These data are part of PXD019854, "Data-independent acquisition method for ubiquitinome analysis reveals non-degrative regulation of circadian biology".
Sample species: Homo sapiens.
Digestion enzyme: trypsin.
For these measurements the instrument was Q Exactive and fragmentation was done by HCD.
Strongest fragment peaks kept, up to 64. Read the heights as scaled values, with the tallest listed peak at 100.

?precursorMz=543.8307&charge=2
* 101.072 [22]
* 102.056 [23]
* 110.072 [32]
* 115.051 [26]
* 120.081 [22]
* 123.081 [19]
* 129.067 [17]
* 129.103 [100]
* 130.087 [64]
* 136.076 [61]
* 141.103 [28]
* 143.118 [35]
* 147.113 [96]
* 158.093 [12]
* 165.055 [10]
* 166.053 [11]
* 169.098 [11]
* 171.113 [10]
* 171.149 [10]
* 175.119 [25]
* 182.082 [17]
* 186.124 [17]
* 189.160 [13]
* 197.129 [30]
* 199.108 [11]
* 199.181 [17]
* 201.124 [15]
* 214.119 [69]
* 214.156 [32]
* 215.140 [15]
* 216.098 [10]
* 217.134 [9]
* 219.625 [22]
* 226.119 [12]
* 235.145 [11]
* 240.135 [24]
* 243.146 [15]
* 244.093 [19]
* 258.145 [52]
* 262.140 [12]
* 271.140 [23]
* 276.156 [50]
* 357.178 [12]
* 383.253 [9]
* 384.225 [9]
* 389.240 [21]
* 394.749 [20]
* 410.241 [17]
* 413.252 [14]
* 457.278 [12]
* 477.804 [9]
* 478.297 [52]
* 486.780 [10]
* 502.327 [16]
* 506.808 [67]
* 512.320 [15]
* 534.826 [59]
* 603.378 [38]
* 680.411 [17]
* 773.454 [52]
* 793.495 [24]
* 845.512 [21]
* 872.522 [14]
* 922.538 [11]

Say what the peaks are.
147.113 = y1 | 276.156 = y2 | 389.240 = y3 | 502.327 = y4 | 603.378 = y5 | 845.512 = y6 | 129.103 = y1-H2O | 130.087 = y1-NH3 | 258.145 = y2-H2O | 680.411 = b5-H2O | 793.495 = b6-H2O | 922.538 = b7-H2O | 101.072 = a1 | 214.156 = a2 | 534.826 = parent-H2O²⁺ | 457.278 = int(IK[+114.0429]T) | 102.056 = imm. E

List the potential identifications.
QIK[+114.0429]TLIEK
Est. probability: 99%
Could also be: nothing close

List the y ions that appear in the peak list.
y1, y2, y3, y4, y5 and y6.

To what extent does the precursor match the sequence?
Error +2.2 ppm vs. calculated m/z 543.8295.

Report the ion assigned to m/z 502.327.
Identity of m/z 502.327: y4 - the last 4 residues (LIEK), charge 1+.

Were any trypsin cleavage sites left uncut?
There are none.